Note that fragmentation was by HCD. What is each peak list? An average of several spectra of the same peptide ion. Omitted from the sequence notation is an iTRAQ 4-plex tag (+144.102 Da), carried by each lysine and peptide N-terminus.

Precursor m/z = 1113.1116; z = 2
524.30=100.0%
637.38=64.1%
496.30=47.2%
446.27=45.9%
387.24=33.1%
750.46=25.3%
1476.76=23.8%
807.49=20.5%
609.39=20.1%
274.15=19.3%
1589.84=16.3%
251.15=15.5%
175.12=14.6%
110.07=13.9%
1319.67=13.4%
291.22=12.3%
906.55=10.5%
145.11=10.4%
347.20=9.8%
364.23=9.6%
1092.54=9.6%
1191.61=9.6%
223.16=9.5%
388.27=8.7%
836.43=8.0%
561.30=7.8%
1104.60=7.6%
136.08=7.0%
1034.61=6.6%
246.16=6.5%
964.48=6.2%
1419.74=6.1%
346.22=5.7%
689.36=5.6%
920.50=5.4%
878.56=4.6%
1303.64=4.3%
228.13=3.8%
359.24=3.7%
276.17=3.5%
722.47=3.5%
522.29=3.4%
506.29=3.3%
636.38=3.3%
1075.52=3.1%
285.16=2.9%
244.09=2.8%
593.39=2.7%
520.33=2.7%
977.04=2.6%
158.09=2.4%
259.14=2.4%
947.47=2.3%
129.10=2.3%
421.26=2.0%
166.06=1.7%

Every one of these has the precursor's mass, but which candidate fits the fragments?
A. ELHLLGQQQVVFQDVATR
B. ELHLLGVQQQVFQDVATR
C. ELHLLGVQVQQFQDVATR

Answer: C
The counts of b and y ions that match are 13 for A, 17 for B and 19 for C.

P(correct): 0.99
Peak annotations: 110.07 [H immonium], 145.11 [whole tag], 158.09 [y1-NH3], 175.12 [y1], 223.16 [LH-CO internal], 228.13 [VQ internal], 244.09 [QD internal], 246.16 [a1], 251.15 [LH internal], 259.14 [y2-NH3], 274.15 [b1], 276.17 [y2], 285.16 [GVQ internal], 347.20 [y3], 359.24 [a2], 364.23 [LHL internal], 387.24 [b2], 421.26 [HLLG internal], 446.27 [y4], 496.30 [a3], 506.29 [b3-H2O], 524.30 [b3], 561.30 [y5], 609.39 [a4], 637.38 [b4], 689.36 [y6], 722.47 [a5], 750.46 [b5], 807.49 [b6], 836.43 [y7], 878.56 [a7], 906.55 [b7], 947.47 [y8-NH3], 964.48 [y8], 1034.61 [b8], 1075.52 [y9-NH3], 1092.54 [y9], 1104.60 [precursor-NH3 2+], 1191.61 [y10], 1319.67 [y11]